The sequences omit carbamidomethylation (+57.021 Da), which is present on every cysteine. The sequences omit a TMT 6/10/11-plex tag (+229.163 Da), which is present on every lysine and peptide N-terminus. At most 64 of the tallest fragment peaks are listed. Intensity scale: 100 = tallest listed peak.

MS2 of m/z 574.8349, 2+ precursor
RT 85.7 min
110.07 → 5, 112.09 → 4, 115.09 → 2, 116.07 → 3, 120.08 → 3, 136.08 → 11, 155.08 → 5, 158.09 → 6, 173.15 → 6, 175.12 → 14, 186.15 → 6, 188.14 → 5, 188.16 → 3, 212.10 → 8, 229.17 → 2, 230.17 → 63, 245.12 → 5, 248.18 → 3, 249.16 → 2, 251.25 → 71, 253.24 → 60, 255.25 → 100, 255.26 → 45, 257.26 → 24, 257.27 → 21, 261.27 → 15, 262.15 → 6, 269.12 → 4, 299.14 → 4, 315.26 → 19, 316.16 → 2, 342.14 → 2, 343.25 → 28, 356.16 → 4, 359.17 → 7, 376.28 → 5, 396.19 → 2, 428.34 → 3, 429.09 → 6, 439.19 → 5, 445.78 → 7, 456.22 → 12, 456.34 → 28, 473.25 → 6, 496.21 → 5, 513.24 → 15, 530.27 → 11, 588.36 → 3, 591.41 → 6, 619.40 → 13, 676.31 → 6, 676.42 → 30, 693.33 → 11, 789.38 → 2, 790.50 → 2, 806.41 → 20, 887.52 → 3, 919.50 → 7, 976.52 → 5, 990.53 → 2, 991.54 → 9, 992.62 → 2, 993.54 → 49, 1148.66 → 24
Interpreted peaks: y1 175.12, y2 262.15, y4 473.25, y5 530.27, y6 693.33, y7 806.41, b1 343.25, b2 456.34, b3 619.40, b4 676.42, b6 887.52, y1-NH3 158.09, y2-NH3 245.12, y3-NH3 359.17, y4-NH3 456.22, y5-NH3 513.24, y6-NH3 676.31, y7-NH3 789.38, a1 315.26, a2 428.34, a3 591.41, precursor 1148.66, int GPN 269.12, int PNS 299.14, int GPNS 356.16, imm(R-NH3) 112.09, imm(Y) 136.08, intact tag 230.17
Proposed peptide: LLYGPNSR [99%]
PTMs: only the fixed ones
Monoisotopic mass: 1147.6552 Da
Explained intensity: 42%
From protein: Intelectin 1 (A0A3Q2DX12)
Residues: 237-244

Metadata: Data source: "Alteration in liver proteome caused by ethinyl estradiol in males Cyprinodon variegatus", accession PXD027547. Biological source: Cyprinodon variegatus. Sample details: run type: fraction series; material: liver; sex: male; TMT mix: 5 ethinyl estradiol 100 ng/L pools and 5 solvent control (DMSO) pools; time: 7 days exposure. Proteolysis: trypsin. Instrument for these spectra: LTQ Orbitrap Elite.